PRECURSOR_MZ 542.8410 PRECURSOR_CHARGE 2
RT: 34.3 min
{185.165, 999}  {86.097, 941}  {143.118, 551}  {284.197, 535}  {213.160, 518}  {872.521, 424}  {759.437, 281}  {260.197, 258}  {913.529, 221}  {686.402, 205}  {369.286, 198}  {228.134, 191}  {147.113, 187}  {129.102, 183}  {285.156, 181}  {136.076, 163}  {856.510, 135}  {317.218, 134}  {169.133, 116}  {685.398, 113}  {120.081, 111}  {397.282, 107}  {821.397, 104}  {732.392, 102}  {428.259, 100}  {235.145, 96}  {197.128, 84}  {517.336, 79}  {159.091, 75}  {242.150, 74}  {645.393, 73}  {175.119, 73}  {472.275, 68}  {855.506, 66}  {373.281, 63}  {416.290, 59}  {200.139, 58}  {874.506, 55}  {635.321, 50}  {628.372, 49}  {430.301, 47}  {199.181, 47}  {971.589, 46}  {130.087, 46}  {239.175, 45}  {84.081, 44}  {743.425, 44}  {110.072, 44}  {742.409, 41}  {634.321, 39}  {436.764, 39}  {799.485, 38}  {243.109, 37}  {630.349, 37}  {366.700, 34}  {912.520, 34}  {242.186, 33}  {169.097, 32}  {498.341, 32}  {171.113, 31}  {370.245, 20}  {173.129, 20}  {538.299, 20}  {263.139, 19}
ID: LVINQTVGLK [99%]
Molecular formula: C49H89N13O14; Monoisotopic mass: 1083.6652 Da; Neutral mass: 1083.667 Da; Order not fixed by the main ion series: none
Fragment annotation:
| m/z | ion |
|---|---|
| 185.165 | a2 |
| 86.097 | immonium L/I |
| 143.118 | internal GL-28 |
| 213.160 | b2 |
| 872.521 | y8 |
| 759.437 | y7 |
| 260.197 | y2 |
| 228.134 | internal IN |
| 147.113 | y1 |
| 129.102 | y1-18 |
| 317.218 | y3 |
| 517.336 | y5 |
| 645.393 | y6 |
| 416.290 | y4 |
| 200.139 | internal IN-28 |
| 628.372 | y6-17 |
| 971.589 | y9 |
| 130.087 | y1-17 |
| 84.081 | immonium K-17 |
| 742.409 | y7-17 |
| 436.764 | y8(2+) |
| 243.109 | internal NQ |
| 242.186 | y2-18 |
| 171.113 | internal GL |

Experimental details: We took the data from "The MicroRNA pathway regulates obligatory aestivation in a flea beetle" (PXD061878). The sample was obtained from Psylliodes chrysocephalus. Conditions of this sample: material: whole body, adult females (pool of 4). Proteins were proteolysed with trypsin. Fragment spectra were generated by HCD and measured on Q Exactive.